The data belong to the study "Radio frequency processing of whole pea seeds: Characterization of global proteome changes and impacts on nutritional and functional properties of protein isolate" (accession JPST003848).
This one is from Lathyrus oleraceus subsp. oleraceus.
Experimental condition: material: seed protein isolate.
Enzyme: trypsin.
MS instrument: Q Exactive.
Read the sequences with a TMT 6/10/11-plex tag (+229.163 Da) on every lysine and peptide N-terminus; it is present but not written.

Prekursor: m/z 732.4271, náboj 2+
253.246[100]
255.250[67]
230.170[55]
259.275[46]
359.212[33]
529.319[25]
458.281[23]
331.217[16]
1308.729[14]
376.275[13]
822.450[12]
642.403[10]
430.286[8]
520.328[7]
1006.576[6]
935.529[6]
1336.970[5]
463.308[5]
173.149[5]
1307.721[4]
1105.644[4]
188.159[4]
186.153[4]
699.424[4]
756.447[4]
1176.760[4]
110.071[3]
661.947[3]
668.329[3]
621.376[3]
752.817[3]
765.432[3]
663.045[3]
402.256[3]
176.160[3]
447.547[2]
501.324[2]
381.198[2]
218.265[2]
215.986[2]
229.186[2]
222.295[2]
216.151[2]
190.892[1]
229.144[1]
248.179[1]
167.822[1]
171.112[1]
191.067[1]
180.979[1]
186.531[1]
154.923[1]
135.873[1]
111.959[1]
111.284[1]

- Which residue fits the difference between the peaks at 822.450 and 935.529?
  Difference 113.079, in line with leucine or isoleucine (L/I) (residue mass 113.084).

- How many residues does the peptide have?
  Residue count: 11.

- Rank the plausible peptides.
  EVALGGSTGSK
How sure: secure

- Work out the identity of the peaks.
  376.28 → y1
463.31 → y2
520.33 → y3
621.38 → y4
765.43 → y6
822.45 → y7
935.53 → y8
1006.58 → y9
1105.64 → y10
359.21 → b1
458.28 → b2
529.32 → b3
642.40 → b4
699.42 → b5
756.45 → b6
331.22 → a1
430.29 → a2
501.32 → a3
230.17 → intact tag

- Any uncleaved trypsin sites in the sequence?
  Count: 0.

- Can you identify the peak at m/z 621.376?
  m/z 621.376 is identified as y4, representing the last 4 residues (TGSK), charge 1+.